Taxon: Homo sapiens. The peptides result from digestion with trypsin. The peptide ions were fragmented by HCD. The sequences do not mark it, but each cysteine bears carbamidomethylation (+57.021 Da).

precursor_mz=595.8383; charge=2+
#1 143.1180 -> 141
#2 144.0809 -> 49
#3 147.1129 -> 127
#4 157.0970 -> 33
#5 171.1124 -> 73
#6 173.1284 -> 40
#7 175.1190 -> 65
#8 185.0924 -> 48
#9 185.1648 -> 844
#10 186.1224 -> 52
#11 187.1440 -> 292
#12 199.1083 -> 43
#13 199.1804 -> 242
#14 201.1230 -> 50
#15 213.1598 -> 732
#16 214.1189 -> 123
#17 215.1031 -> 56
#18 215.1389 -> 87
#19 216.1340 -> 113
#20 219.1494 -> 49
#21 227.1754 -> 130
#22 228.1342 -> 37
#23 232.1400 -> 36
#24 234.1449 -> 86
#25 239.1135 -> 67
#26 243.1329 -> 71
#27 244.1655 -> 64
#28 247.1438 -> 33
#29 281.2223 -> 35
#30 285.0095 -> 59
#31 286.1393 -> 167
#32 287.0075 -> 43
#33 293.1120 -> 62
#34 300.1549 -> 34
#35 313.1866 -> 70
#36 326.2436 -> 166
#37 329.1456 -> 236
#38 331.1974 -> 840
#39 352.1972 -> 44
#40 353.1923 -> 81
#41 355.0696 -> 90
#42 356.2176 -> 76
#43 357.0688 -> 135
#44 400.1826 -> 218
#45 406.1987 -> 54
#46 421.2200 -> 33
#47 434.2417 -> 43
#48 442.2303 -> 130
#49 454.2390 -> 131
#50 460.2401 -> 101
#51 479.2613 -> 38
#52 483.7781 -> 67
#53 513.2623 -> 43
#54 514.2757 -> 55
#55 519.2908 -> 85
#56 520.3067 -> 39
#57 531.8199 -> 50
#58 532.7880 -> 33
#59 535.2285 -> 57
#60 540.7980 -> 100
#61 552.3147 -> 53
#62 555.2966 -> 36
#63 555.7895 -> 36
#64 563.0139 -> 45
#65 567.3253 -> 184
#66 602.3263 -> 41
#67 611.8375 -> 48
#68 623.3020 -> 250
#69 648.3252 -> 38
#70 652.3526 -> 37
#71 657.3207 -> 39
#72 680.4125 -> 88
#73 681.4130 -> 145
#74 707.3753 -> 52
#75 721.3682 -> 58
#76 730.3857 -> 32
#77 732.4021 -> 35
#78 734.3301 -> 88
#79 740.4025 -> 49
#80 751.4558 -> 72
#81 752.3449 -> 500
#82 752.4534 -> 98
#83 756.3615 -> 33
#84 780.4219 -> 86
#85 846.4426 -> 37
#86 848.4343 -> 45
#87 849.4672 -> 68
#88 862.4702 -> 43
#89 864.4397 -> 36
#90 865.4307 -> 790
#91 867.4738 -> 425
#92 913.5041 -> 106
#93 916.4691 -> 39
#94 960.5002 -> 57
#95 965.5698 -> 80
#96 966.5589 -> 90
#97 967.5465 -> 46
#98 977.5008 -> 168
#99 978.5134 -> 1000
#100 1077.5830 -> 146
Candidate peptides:
* IVILEYQ(+0.98)PSK (confidence 99%)
Molecular formula: C56H91N11O17
Calculated monoisotopic mass: 1189.6594 Da
Precursor error: +2.2 ppm
Explained intensity: 55%
Residues whose order the peaks leave open: none
Annotated peaks: 147.1129 = y1; 157.0970 = int PS-CO; 185.0924 = int PS; 185.1648 = a2; 199.1804 = int IL-CO; 213.1598 = b2; 215.1389 = int LE-CO; 216.1340 = y2-H2O; 227.1754 = int IL; 234.1449 = y2; 243.1329 = int LE; 293.1120 = int EY; 313.1866 = y3-H2O; 326.2436 = b3; 331.1974 = y3; 356.2176 = int ILE; 406.1987 = int LEY; 442.2303 = y4-H2O; 460.2401 = y4; 623.3020 = y5; 734.3301 = y6-H2O; 752.3449 = y6; 865.4307 = y7; 960.5002 = y8-H2O; 978.5134 = y8; 1077.5830 = y9